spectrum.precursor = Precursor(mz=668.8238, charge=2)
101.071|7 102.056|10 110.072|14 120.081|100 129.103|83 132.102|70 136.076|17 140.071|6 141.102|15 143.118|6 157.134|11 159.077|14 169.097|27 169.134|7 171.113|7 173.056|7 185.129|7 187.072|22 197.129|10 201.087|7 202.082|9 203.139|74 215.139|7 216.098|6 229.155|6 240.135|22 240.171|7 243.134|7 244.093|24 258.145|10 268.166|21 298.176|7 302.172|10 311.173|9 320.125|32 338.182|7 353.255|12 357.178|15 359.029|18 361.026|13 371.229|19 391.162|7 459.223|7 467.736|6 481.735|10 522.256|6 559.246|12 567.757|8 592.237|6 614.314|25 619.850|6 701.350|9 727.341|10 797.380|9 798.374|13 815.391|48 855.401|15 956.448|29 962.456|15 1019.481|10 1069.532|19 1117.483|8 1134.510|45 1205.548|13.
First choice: KELGGESNFGDAL - 99%
Mods: none
Formula: C57H89N15O22
Calculated monoisotopic mass: 1335.6307 Da
Error: +1.8 ppm
Explained intensity: 62%
Bond coverage: 9 of 12
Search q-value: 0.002
Neutral mass: 1335.633 Da
Peaks accounted for:
ion	m/z
y1	132.102
y2	203.139
y5	522.256
b2	258.145
b3	371.229
b6	614.314
b7	701.350
b8	815.391
b9	962.456
b9^2	481.735
b10	1019.481
b11	1134.510
b11^2	567.757
b12	1205.548
y2-H2O	185.129
y4-H2O	357.178
b2-H2O	240.135
b8-H2O	797.380
b11-NH3	1117.483
b11-NH3^2	559.246
int LG-CO	143.118
int GE-CO	159.077
int LG	171.113
int GD	173.056
int GE	187.072
int SN	202.082
int EL-CO	215.139
int EL	243.134
int GGE	244.093
int FGD	320.125
int FGDA	391.162
immonium E	102.056
immonium F	120.081

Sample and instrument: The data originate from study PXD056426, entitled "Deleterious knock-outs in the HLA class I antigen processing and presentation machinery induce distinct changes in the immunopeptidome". Organism(s): Homo sapiens. Enzyme: none (no digestion step). Run on Q Exactive HF, fragmented with HCD.